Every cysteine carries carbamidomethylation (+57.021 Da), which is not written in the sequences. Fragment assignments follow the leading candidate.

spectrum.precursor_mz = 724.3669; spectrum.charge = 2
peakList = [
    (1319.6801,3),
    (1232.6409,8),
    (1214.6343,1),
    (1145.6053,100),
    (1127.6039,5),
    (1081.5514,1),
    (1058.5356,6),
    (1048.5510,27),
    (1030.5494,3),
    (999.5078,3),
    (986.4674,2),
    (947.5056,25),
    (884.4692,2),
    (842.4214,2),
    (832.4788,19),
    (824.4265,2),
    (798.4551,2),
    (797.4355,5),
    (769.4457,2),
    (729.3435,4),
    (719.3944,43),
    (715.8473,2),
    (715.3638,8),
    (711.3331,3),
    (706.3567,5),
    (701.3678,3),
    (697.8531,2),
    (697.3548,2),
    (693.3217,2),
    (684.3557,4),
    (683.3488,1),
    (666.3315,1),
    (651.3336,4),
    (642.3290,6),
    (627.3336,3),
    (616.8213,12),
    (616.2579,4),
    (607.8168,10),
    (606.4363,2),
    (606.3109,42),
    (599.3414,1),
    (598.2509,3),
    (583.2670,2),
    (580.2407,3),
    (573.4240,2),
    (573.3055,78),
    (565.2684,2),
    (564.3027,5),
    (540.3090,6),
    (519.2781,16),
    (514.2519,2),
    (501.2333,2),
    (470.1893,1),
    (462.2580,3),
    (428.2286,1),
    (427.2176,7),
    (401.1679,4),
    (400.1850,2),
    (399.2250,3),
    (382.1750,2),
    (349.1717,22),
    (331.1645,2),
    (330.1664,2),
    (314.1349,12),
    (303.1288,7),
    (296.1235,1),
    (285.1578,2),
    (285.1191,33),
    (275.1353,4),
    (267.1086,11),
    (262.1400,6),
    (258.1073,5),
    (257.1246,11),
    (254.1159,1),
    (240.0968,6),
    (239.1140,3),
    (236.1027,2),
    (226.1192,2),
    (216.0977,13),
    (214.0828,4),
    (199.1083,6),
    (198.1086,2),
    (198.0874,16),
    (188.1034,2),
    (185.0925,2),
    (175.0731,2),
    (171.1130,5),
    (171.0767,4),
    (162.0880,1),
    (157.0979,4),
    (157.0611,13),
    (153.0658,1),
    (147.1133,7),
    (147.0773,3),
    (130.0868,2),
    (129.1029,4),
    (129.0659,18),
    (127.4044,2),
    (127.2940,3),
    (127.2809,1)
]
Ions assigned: 147.1133 is y1; 262.1400 is y2; 349.1717 is y3; 462.2580 is y4; 519.2781 is y5; 606.3109 is y6; 719.3944 is y7; 832.4788 is y8; 947.5056 is y9; 1048.5510 is y10; 1145.6053 is y11; 573.3055 is y11++; 1232.6409 is y12; 616.8213 is y12++; 1319.6801 is y13; 129.0659 is b2; 216.0977 is b3; 303.1288 is b4; 400.1850 is b5; 501.2333 is b6; 616.2579 is b7; 729.3435 is b8; 842.4214 is b9; 986.4674 is b11; 129.1029 is y1-H2O; 130.0868 is y1-NH3; 331.1645 is y3-H2O; 1030.5494 is y10-H2O; 1127.6039 is y11-H2O; 564.3027 is y11-H2O++; 1214.6343 is y12-H2O; 607.8168 is y12-H2O++; 651.3336 is y13-H2O++; 198.0874 is b3-H2O; 285.1191 is b4-H2O; 382.1750 is b5-H2O; 598.2509 is b7-H2O; 711.3331 is b8-H2O; 824.4265 is b9-H2O; 1081.5514 is b12-H2O; 188.1034 is a3; 275.1353 is a4; 715.3638 is prec-H2O++; 715.8473 is prec-NH3++; 147.0773 is int. SS-CO; 157.0611 is int. SS-H2O; 157.0979 is int. SP-CO; 171.1130 is int. GI; 175.0731 is int. SS; 185.0925 is int. SP; 199.1083 is int. PT; 296.1235 is int. PTD-H2O; 314.1349 is int. PTD; 330.1664 is int. TDI; 401.1679 is int. SPTD; 427.2176 is int. PTDI; 627.3336 is int. PTDIIS
Potential peptides:
1. AGSSPTDIISGISDK: almost certain, 99%
Modified residues: none | Formula: C60H102N16O25 | Share of listed intensity explained: 83% | Observed mass: 1446.719 Da | Stretches of unproven order: A1-G2

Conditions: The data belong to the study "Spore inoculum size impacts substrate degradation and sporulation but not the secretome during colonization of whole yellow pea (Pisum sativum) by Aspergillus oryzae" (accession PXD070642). The study's record names Lathyrus oleraceus and Aspergillus oryzae RIB40. Conditions of this sample: material: aqueous extract of colonized pea; time: 7 days; medium: whole yellow pea (solid-state fermentation). Proteins were cut into peptides with trypsin. Acquisition was done on Orbitrap Exploris 480.